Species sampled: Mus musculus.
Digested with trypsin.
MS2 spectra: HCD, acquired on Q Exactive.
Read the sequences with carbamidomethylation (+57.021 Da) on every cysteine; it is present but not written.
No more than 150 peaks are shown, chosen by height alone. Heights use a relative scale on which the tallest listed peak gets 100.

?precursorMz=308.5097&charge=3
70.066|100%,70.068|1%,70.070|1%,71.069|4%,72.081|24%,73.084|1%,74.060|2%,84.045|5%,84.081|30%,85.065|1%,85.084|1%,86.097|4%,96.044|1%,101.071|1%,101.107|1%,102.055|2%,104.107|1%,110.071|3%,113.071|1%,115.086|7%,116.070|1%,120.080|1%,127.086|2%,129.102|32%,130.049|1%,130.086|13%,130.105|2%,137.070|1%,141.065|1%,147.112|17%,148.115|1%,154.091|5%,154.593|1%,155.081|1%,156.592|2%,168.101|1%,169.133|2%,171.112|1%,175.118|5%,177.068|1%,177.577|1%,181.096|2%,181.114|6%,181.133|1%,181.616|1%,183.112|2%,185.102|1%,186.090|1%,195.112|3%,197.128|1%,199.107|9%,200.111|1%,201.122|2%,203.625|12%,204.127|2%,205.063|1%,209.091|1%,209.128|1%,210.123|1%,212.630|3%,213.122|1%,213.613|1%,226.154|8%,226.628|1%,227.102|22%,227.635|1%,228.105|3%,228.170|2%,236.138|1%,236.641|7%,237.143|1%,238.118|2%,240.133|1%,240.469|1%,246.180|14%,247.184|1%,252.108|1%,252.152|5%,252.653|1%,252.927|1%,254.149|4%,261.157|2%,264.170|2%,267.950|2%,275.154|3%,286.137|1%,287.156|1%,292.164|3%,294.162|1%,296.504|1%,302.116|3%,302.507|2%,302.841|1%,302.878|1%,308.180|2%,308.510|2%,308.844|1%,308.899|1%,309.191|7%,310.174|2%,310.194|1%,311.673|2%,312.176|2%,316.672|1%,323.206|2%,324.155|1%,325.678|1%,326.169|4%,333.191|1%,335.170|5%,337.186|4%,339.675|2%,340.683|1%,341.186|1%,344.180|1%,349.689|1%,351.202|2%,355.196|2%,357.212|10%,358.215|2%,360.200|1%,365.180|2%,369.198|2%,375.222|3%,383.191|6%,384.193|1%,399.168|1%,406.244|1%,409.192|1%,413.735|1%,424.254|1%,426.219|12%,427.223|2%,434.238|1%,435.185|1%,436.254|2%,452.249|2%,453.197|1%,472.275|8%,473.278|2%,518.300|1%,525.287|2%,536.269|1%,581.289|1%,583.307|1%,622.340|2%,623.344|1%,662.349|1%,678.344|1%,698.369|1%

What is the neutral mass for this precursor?
From (m/z − 1.00728) × 3 we get 922.507 Da.

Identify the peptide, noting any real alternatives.
PKPEPEVK (99%)

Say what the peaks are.
70.066 -> imm. P, 71.069 -> imm. P 13C, 72.081 -> imm. V, 73.084 -> imm. V 13C, 74.060 -> y1++, 84.045 -> imm. E-H2O, 84.081 -> imm. K-NH3, 85.084 -> imm. K-NH3 13C, 101.107 -> imm. K, 102.055 -> imm. E, 129.102 -> y1-H2O, 130.086 -> y1-NH3, 130.105 -> y1-H2O 13C, 147.112 -> y1, 148.115 -> y1 13C, 199.107 -> int. PE-CO, 200.111 -> int. PE-CO 13C, 209.091 -> int. PE-H2O, 209.128 -> b2-NH3, 226.154 -> b2, 226.628 -> b4++, 227.102 -> int. PE, 227.635 -> y4-H2O++, 228.105 -> int. PE 13C, 228.170 -> y2-H2O, 236.641 -> y4++, 237.143 -> y4++ 13C, 246.180 -> y2, 247.184 -> y2 13C, 275.154 -> b5++, 302.507 -> p-H2O+++, 302.841 -> p-H2O+++ 13C, 308.510 -> p+++, 308.844 -> p+++ 13C, 323.206 -> b3, 324.155 -> int. PEP, 326.169 -> int. PEV, 337.186 -> int. KPE-H2O, 339.675 -> b6++, 340.683 -> y6-H2O++, 341.186 -> y6-H2O++ 13C, 349.689 -> y6++, 355.196 -> int. KPE, 357.212 -> y3-H2O, 358.215 -> y3-H2O 13C, 375.222 -> y3, 413.735 -> y7++, 424.254 -> a4, 434.238 -> b4-H2O, 452.249 -> b4, 453.197 -> int. PEPE, 472.275 -> y4, 473.278 -> y4 13C, 583.307 -> y5-H2O, 678.344 -> b6, 698.369 -> y6

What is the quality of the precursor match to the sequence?
Expected m/z 308.5114; deviation -5.5 ppm.

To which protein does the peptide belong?
Titin (Ttn, A2ASS6), residues 12813 to 12820.